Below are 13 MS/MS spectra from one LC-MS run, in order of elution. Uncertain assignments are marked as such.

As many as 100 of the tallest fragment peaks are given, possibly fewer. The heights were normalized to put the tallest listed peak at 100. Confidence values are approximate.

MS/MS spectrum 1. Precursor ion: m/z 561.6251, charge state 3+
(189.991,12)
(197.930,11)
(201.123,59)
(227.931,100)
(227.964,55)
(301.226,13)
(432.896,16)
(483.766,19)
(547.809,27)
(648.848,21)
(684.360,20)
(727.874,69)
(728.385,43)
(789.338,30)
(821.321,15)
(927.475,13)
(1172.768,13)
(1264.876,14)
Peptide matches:
- DISASDKHGLAAEGRR (90%)
Mods: none | Error: +2.3 ppm | Observed mass: 1681.853 Da
What each peak is:
| m/z | ion |
|---|---|
| 201.123 | a(2) |
| 483.766 | y(9)(2+) |
| 547.809 | y(10)(2+) |
| 648.848 | y(12)(2+) |
| 684.360 | y(13)(2+) |
| 727.874 | y(14)(2+) |

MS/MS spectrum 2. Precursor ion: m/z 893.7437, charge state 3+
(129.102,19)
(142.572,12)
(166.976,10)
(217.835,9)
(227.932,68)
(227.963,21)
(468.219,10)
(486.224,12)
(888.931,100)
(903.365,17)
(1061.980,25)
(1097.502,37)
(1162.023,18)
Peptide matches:
- [Acetyl]-ADKEAGSSDPGARETAPTSEYSSPAR (60%)
Observed mass: 2678.209 Da
What each peak is:
| m/z | ion |
|---|---|
| 486.224 | b(4) |
| 888.931 | y(17)(2+) |
| 903.365 | b(9) |
| 1061.980 | y(21)(2+) |
| 1097.502 | y(22)(2+) |
| 1162.023 | y(23)(2+) |

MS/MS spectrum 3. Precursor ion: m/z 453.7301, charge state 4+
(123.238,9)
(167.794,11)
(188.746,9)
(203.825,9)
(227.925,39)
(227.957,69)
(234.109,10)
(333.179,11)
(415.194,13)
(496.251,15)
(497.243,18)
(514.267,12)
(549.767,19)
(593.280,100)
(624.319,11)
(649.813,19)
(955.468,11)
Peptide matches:
- QTANVLSGAC[Carbamidomethyl]GLHRGDR (90%)
Mods: carbamidomethylation on C10 | Error: +3.1 ppm | Observed mass: 1810.891 Da
What each peak is:
| m/z | ion |
|---|---|
| 415.194 | b(4) |
| 496.251 | b(5)-H2O |
| 497.243 | b(5)-NH3 |
| 514.267 | b(5) |
| 549.767 | y(10)(2+) |
| 593.280 | y(11)(2+) |
| 649.813 | y(12)(2+) |

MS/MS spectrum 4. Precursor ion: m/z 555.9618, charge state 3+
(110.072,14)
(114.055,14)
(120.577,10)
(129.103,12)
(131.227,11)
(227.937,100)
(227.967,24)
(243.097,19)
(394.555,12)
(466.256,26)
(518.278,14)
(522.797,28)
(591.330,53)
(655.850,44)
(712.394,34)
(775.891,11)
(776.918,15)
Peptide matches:
- [Acetyl]-AELEHLGGKRAESAR (90%)
Mods: acetylation on the N-terminus | Error: +2.5 ppm | Observed mass: 1664.864 Da
What each peak is:
| m/z | ion |
|---|---|
| 110.072 | Imm-H |
| 114.055 | b(1) |
| 243.097 | b(2) |
| 466.256 | y(9)(2+) |
| 518.278 | y(14)(3+) |
| 522.797 | y(10)(2+) |
| 591.330 | y(11)(2+) |
| 655.850 | y(12)(2+) |
| 712.394 | y(13)(2+) |
| 776.918 | y(14)(2+) |

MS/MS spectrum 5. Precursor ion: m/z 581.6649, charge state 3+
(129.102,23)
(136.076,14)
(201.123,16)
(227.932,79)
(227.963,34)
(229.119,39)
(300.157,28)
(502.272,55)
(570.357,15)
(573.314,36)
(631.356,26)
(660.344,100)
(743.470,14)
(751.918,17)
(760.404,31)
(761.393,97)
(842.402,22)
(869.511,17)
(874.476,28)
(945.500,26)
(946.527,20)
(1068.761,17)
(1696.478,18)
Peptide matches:
- LDALKEKALTSAAQQR (99%)
Mods: none | Error: +2.4 ppm | Observed mass: 1741.973 Da
What each peak is:
| m/z | ion |
|---|---|
| 201.123 | a(2) |
| 229.119 | b(2) |
| 300.157 | b(3) |
| 502.272 | y(4) |
| 573.314 | y(5) |
| 660.344 | y(6) |
| 761.393 | y(7) |
| 869.511 | b(8) |
| 874.476 | y(8) |

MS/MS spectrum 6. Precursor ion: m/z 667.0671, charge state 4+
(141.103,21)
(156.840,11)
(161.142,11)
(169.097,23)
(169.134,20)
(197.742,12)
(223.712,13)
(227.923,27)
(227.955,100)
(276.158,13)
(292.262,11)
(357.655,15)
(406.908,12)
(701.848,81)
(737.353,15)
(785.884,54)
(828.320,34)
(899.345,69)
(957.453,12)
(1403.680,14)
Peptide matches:
- FHPDTDDAPVPAPASDQKDVQASEK (90%)
Mods: none | Error: +3.4 ppm | Observed mass: 2664.239 Da
What each peak is:
| m/z | ion |
|---|---|
| 141.103 | internal AP-CO |
| 169.097 | internal AP |
| 276.158 | y(2) |
| 701.848 | y(13)(2+) |
| 737.353 | y(14)(2+) |
| 785.884 | y(15)(2+) |
| 828.320 | b(7) |
| 899.345 | b(8) |

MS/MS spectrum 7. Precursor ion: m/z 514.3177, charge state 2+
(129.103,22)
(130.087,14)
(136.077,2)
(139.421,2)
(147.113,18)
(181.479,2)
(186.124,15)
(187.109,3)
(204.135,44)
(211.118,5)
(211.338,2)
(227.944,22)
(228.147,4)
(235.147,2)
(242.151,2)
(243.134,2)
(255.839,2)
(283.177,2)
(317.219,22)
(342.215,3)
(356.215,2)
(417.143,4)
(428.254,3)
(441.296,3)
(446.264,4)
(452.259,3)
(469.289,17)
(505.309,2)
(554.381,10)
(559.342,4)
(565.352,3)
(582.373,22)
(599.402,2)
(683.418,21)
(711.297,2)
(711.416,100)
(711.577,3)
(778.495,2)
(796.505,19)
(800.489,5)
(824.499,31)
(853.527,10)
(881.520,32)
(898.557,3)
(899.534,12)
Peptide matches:
- ARLQIEIGK (50%)
- ARLQLELGK (50%)
Observed mass: 1026.621 Da
What each peak is (top candidate):
| m/z | ion |
|---|---|
| 129.103 | y(1)-H2O |
| 130.087 | y(1)-NH3 |
| 147.113 | y(1) |
| 186.124 | y(2)-H2O |
| 187.109 | y(2)-NH3 |
| 204.135 | y(2) |
| 211.118 | b(2)-NH3 |
| 228.147 | b(2) |
| 235.147 | b(4)(2+) |
| 242.151 | internal LQ |
| 243.134 | internal IE |
| 283.177 | b(5)-NH3(2+) |
| 317.219 | y(3) |
| 356.215 | b(6)(2+) |
| 428.254 | y(4)-H2O |
| 441.296 | a(4) |
| 446.264 | y(4) |
| 452.259 | b(4)-NH3 |
| 469.289 | b(4) |
| 505.309 | precursor-H2O(2+) |
| 554.381 | a(5) |
| 559.342 | y(5) |
| 565.352 | b(5)-NH3 |
| 582.373 | b(5) |
| 683.418 | a(6) |
| 711.416 | b(6) |
| 796.505 | a(7) |
| 800.489 | y(7) |
| 824.499 | b(7) |
| 853.527 | a(8) |
| 881.520 | b(8) |

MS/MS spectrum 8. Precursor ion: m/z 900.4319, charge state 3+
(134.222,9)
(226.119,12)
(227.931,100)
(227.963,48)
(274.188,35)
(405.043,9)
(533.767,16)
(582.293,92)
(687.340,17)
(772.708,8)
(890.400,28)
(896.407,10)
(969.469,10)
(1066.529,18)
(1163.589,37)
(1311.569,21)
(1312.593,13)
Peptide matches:
- KFEEGSFANSVDPQPPGPQPSGGDVR (90%)
Mods: none | Error: +4.3 ppm | Observed mass: 2698.274 Da
What each peak is:
| m/z | ion |
|---|---|
| 226.119 | internal PQ |
| 274.188 | y(2) |
| 533.767 | y(11)(2+) |
| 582.293 | y(12)(2+) |
| 687.340 | y(7) |
| 896.407 | b(8) |
| 969.469 | y(10) |
| 1066.529 | y(11) |
| 1163.589 | y(12) |
| 1311.569 | b(12) |

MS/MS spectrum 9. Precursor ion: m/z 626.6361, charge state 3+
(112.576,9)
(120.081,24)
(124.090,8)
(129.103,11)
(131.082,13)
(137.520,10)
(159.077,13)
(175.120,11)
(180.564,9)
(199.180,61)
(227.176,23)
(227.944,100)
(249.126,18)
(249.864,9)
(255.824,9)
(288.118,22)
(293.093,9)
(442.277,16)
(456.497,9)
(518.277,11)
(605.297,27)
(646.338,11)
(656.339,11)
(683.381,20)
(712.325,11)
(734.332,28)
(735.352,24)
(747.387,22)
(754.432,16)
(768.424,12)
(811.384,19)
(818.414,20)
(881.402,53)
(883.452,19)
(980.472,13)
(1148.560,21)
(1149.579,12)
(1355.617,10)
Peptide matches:
- SAEVAQGSPAVFEAETER (90%)
Mods: none | Error: +3.3 ppm | Observed mass: 1876.886 Da
What each peak is:
| m/z | ion |
|---|---|
| 120.081 | Imm-F |
| 131.082 | a(2) |
| 159.077 | b(2) |
| 175.120 | y(1) |
| 288.118 | b(3) |
| 712.325 | b(8)-H2O |
| 734.332 | y(6) |
| 881.402 | y(7) |
| 980.472 | y(8) |
| 1148.560 | y(10) |

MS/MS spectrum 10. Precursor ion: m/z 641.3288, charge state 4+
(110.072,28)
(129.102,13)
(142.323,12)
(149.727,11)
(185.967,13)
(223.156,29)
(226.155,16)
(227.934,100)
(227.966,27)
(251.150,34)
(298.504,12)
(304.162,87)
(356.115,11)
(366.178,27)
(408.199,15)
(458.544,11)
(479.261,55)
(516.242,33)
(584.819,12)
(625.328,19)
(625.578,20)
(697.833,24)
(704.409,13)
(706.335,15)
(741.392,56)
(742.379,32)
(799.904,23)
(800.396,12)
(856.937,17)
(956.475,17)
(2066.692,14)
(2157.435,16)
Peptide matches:
- HLDIPKM[Oxidation]LDAEDIVNTPKPDER (90%)
Mods: oxidation on M7 | Error: +2.5 ppm | Observed mass: 2561.286 Da
What each peak is:
| m/z | ion |
|---|---|
| 110.072 | Imm-H |
| 223.156 | a(2) |
| 226.155 | internal PK |
| 251.150 | b(2) |
| 304.162 | y(2) |
| 366.178 | b(3) |
| 479.261 | b(4) |
| 516.242 | y(4) |
| 584.819 | y(10)(2+) |
| 625.328 | precursor-CH4SO(4+) |
| 625.578 | precursor-CH4SO(4+) iso1 |
| 697.833 | b(12)(2+) |
| 704.409 | b(6) |
| 741.392 | y(6) |
| 742.379 | y(13)(2+) |
| 956.475 | y(8) |

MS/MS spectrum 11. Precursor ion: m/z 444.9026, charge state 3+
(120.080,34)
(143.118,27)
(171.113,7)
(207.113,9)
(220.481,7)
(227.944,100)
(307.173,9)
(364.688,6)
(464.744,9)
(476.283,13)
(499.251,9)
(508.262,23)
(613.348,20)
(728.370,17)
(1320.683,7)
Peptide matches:
- GLFSSLDHTSIR (99%)
Mods: none | Error: +2.0 ppm | Observed mass: 1331.686 Da
What each peak is:
| m/z | ion |
|---|---|
| 120.080 | Imm-F |
| 143.118 | a(2) |
| 171.113 | b(2) |
| 307.173 | y(5)(2+) |
| 364.688 | y(6)(2+) |
| 464.744 | y(8)(2+) |
| 476.283 | y(4) |
| 499.251 | y(9)-H2O(2+) |
| 508.262 | y(9)(2+) |
| 613.348 | y(5) |
| 728.370 | y(6) |

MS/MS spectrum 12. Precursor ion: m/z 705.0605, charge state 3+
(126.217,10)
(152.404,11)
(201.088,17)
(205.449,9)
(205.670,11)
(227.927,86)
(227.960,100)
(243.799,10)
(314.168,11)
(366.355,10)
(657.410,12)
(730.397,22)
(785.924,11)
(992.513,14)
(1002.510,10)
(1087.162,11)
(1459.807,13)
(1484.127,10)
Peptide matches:
- AELIVQPELKYGDGIQLAR (90%)
Mods: none | Error: +0.8 ppm | Observed mass: 2112.160 Da
What each peak is:
| m/z | ion |
|---|---|
| 201.088 | b(2) |
| 314.168 | b(3) |
| 657.410 | y(6) |
| 730.397 | y(13)(2+) |
| 785.924 | y(14)-NH3(2+) |
| 992.513 | y(9) |
| 1459.807 | y(13) |

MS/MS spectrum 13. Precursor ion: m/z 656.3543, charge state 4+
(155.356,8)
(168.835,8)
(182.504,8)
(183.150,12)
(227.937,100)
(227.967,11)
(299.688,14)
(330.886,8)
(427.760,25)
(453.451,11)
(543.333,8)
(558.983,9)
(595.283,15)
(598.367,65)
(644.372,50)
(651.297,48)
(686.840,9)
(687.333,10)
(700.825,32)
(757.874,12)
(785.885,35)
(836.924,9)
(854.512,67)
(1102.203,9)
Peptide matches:
- DTAAHVPDVHEEVLGVVPITTLGPR (90%)
Mods: none | Error: +2.6 ppm | Observed mass: 2621.388 Da
What each peak is:
| m/z | ion |
|---|---|
| 427.760 | y(8)(2+) |
| 543.333 | y(5) |
| 595.283 | b(6) |
| 644.372 | y(6) |
| 651.297 | b(12)(2+) |
| 700.825 | b(13)(2+) |
| 785.885 | b(15)(2+) |
| 854.512 | y(8) |

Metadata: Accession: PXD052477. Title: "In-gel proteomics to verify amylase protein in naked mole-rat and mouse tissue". Species in the dataset: Mus musculus and Heterocephalus glaber. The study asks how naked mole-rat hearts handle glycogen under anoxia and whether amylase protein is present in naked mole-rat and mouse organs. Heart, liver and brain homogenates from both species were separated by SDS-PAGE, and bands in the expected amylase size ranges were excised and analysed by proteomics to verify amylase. Proteolytic enzyme: trypsin. Peptides were fragmented with HCD and the spectra were recorded on Orbitrap Exploris 480.